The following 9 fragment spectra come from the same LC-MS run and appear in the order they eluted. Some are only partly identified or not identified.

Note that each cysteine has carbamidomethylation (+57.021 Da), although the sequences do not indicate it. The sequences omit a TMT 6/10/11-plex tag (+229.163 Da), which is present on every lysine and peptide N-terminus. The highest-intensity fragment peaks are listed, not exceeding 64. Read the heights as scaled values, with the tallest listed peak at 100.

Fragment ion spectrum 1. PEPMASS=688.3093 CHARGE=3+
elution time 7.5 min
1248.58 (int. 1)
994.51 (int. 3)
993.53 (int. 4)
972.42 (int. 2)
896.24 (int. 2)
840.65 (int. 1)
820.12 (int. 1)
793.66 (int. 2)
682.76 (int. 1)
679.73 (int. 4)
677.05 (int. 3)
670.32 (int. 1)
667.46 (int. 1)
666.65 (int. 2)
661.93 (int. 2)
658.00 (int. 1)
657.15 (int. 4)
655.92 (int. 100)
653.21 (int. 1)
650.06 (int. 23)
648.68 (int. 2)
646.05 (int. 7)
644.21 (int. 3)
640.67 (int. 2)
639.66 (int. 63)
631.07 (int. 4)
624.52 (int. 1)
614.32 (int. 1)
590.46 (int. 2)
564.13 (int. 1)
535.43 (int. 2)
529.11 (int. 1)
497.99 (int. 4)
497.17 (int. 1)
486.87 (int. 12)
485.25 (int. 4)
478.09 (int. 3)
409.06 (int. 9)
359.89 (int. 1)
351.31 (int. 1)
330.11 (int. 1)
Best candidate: GREEDSS(+79.97)PGPQSQSHR, 75% / GREEDS(+79.97)SPGPQSQSHR, 10%
Same sequence; the site is what is uncertain.
Explained peaks (first sequence): b5 2+ = 409.06, b7-H3PO4 2+ = 486.87, prec-H3PO4 3+ = 655.92, y9 = 993.53, y9 isotope = 994.51

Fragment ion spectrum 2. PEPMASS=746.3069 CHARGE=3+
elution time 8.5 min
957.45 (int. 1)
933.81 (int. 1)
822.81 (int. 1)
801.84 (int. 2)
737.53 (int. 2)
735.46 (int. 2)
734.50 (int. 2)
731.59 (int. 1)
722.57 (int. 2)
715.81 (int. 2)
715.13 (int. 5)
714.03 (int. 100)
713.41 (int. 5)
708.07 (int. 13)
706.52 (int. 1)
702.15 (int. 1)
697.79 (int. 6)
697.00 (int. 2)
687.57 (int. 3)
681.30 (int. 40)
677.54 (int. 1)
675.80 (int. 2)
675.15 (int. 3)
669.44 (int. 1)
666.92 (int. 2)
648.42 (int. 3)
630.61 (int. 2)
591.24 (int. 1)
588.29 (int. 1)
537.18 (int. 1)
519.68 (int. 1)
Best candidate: THS(+79.97)REQSS(+79.97)QESGEETR, 20% / THS(+79.97)REQS(+79.97)SQESGEETR, 15% / T(+79.97)HSREQSS(+79.97)QESGEETR, 10% / THSREQS(+79.97)S(+79.97)QESGEETR, 10%
Same sequence; the site is what is uncertain.
Explained peaks (first sequence): y12-H3PO4 2+ = 675.15, prec-H3PO4 3+ = 714.03, b9 2+ = 715.81

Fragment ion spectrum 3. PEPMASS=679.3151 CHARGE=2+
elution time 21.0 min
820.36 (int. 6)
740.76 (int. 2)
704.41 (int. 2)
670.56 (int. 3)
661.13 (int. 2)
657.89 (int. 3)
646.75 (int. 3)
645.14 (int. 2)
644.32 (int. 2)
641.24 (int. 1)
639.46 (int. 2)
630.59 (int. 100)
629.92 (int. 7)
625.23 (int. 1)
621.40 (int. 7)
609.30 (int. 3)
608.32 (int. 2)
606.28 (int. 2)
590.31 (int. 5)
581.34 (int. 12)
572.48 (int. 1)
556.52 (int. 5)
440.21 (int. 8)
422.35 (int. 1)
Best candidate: RTS(+79.97)PS(+79.97)PPAR, 75% / RT(+79.97)SPS(+79.97)PPAR, 15%
Same sequence; the site is what is uncertain.
Explained peaks (first sequence): y4 = 440.21, b3-H3PO4 = 556.52, y5-NH3 = 590.31, y6-H3PO4 = 606.28, prec-H3PO4 2+ = 630.59, y6 = 704.41, b5-H3PO4 = 820.36

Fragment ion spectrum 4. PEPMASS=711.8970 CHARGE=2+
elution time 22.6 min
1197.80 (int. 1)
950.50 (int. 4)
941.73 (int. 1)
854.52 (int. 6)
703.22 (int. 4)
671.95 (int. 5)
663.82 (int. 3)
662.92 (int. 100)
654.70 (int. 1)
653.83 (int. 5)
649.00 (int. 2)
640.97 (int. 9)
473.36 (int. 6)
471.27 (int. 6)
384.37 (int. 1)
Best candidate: AT(+79.97)SPQRPK, 60% / ATS(+79.97)PQRPK, 30%
Same sequence; the site is what is uncertain.
Explained peaks (first sequence): b2-H3PO4 = 384.37, b3-H3PO4 = 471.27, y2 = 473.36, prec-H3PO4 2+ = 662.92, y5 = 854.52, b6 = 950.50

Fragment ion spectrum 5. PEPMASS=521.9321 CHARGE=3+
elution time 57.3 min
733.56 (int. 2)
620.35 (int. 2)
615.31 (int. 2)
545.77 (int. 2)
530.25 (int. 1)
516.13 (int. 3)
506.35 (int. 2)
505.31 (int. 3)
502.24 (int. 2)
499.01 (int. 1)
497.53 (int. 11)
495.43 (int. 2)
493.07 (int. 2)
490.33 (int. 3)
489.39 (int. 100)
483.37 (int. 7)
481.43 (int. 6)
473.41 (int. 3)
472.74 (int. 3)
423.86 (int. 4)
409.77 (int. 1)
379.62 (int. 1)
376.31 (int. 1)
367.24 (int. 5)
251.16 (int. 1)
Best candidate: RDYS(+79.97)IDEK, 98%
Explained peaks: b5-H3PO4 2+ = 423.86, b5 2+ = 472.74, b6-H3PO4 2+ = 481.43, prec-H3PO4 3+ = 489.39, y2 = 505.31, prec-H2O 3+ = 516.13, y3 = 620.35

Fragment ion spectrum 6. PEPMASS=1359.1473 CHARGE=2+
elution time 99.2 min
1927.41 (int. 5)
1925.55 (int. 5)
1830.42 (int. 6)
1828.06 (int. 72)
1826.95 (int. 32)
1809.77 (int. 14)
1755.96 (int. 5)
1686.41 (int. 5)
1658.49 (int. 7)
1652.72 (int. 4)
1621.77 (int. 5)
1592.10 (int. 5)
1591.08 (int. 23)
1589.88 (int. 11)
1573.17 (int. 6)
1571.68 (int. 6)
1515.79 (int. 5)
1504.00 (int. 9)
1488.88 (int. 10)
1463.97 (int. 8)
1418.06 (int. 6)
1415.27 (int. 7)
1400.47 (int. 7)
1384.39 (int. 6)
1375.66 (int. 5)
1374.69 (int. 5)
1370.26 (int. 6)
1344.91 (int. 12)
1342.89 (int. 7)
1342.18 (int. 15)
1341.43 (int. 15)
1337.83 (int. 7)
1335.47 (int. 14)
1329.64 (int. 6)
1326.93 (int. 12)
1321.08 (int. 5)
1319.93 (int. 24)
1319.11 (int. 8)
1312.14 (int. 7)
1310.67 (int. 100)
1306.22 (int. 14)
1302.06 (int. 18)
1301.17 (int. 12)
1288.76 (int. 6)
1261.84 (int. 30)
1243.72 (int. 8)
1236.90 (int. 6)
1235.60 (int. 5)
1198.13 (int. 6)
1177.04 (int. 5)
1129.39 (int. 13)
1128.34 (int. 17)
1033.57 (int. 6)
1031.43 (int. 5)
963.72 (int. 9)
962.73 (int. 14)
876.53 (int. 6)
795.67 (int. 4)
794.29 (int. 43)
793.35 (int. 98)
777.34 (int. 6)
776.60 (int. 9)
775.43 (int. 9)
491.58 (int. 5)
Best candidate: SGTSTPTTPGSTAITPGT(+79.97)PPSYSSR, 80%
Explained peaks: y7-H2O = 775.43, y7 = 793.35, y7 isotope = 794.29, y8-H3PO4 = 876.53, b8 = 962.73, b8 isotope = 963.72, y9 = 1031.43, y10 = 1128.34, y10 isotope = 1129.39, b13 = 1375.66, b14 = 1488.88, y15-H3PO4 = 1504.00, b15-H2O = 1571.68, b15 = 1589.88, y17 = 1755.96, b18-H3PO4 = 1826.95

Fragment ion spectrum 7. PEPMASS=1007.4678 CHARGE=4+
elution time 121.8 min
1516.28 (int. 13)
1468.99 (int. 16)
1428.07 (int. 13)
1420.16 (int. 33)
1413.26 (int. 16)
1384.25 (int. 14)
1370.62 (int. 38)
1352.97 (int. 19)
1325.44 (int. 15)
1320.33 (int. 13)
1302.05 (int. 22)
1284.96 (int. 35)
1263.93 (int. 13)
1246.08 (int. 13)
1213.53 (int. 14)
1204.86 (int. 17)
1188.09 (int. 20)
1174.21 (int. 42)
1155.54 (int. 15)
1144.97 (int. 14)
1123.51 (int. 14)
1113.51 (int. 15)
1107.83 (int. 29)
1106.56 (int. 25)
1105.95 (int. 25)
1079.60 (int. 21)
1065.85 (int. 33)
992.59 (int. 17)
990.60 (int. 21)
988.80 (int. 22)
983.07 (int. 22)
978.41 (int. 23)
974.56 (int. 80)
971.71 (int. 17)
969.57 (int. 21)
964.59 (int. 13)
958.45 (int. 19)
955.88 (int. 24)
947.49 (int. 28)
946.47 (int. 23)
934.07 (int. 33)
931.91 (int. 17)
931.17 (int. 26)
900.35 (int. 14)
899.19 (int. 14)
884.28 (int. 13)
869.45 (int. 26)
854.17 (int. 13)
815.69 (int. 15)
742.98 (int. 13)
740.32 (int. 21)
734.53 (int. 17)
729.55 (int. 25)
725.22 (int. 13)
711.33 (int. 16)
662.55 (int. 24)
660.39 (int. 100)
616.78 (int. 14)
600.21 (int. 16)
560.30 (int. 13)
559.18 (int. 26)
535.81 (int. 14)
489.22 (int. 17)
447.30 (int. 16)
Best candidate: SATPATDGSATPATDGSVTPATDGSITPATDGSVT(+79.97)PATDR, 20% / SATPATDGSATPATDGSVTPATDGSITPATDGS(+79.97)VTPATDR, 20% / SATPATDGSATPATDGSVTPATDGSIT(+79.97)PATDGSVTPATDR, 10% / SATPATDGSAT(+79.97)PATDGSVTPATDGSITPATDGSVTPATDR, 10%
Same sequence; the site is what is uncertain.
Explained peaks (first sequence): b3 = 489.22, y5 = 559.18, y5 isotope = 560.30, y11 2+ = 600.21, y6 = 740.32, y22 2+ = 1105.95, y23 2+ = 1155.54, y26 2+ = 1284.96

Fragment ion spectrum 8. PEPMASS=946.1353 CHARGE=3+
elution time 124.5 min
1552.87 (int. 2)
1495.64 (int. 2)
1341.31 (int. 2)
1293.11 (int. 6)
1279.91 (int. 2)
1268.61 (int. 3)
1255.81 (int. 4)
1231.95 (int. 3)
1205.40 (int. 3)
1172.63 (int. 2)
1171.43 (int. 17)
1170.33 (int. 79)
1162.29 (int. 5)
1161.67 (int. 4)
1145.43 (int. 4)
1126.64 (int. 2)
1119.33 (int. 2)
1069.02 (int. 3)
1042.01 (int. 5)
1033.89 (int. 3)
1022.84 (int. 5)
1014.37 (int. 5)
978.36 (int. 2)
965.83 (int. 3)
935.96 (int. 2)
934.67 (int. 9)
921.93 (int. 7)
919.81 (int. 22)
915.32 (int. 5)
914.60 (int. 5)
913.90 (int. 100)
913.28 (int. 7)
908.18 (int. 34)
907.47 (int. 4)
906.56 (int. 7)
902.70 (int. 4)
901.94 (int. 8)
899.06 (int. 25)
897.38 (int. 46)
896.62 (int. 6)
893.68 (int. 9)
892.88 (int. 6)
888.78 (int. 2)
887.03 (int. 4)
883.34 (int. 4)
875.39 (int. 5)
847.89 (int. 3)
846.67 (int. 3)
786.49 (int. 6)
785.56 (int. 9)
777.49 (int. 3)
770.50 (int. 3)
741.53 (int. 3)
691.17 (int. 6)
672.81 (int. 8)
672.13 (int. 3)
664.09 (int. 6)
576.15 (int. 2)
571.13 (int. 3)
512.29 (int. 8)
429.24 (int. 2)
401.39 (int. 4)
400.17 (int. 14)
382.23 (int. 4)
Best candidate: TS(+79.97)PCQSPTVPEYSAPSLPIRPSR, 85%
Explained peaks: b2-H3PO4 = 400.17, y12 2+ = 672.81, y14 2+ = 785.56, b5 = 883.34, b14-H2O 2+ = 899.06, b14 2+ = 908.18, prec-H3PO4 3+ = 913.90, y21 2+ = 1170.33

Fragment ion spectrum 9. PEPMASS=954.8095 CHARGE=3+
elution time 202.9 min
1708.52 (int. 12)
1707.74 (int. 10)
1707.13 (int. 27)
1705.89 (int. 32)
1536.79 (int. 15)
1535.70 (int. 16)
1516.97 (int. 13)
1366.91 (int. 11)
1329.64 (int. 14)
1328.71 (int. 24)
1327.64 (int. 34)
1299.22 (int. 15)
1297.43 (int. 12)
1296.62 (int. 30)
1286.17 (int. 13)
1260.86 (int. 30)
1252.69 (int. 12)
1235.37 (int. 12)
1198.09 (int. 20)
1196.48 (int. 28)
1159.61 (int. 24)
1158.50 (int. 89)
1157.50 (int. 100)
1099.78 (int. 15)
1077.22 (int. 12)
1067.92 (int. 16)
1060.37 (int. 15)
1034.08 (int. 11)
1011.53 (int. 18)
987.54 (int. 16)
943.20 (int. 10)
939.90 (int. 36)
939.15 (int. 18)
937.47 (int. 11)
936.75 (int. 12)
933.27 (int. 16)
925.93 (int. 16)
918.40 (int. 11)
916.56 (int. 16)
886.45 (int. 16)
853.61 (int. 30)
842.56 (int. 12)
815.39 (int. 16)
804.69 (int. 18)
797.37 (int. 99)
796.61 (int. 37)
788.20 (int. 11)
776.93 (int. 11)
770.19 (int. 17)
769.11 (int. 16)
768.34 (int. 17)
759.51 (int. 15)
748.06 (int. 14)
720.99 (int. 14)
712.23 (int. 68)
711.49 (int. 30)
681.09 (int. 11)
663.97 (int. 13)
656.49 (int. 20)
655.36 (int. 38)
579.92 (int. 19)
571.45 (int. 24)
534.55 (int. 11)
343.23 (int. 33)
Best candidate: TLS(+79.97)PSEEAQGLLGLPSMAAEVEAPR, 65% / TLSPS(+79.97)EEAQGLLGLPSMAAEVEAPR, 20%
Same sequence; the site is what is uncertain.
Explained peaks (first sequence): y3 = 343.23, y5 = 571.45, b10 2+ or y13-H2O 2+ = 655.36, y14 2+ = 720.99, b13-H3PO4 2+ = 748.06, b12-H2O 2+ = 759.51, b12 2+ or y15-H2O 2+ = 768.34, b13 2+ = 797.37, b14-H3PO4 2+ = 804.69, y8 = 842.56, b14 2+ = 853.61, y11 = 1157.50, y11 isotope = 1158.50, b9 or y12-H2O = 1252.69, b22 2+ = 1260.86, b23 2+ = 1296.62, y13 = 1327.64, y13 isotope = 1328.71, b12 = 1535.70, b12 isotope = 1536.79, b14 = 1705.89

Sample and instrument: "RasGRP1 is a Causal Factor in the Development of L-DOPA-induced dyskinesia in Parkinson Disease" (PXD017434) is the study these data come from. The sample derives from Mus musculus. Recorded for this sample: material: striatum; treatment: L-DOPA; extract: phosphopeptide enrichment (Fe-NTA). The enzyme used for digestion was trypsin. Mass spectrometer: Orbitrap Fusion. Fragmentation method: CID. Fragment masses are of low resolution, good to about 0.5 m/z.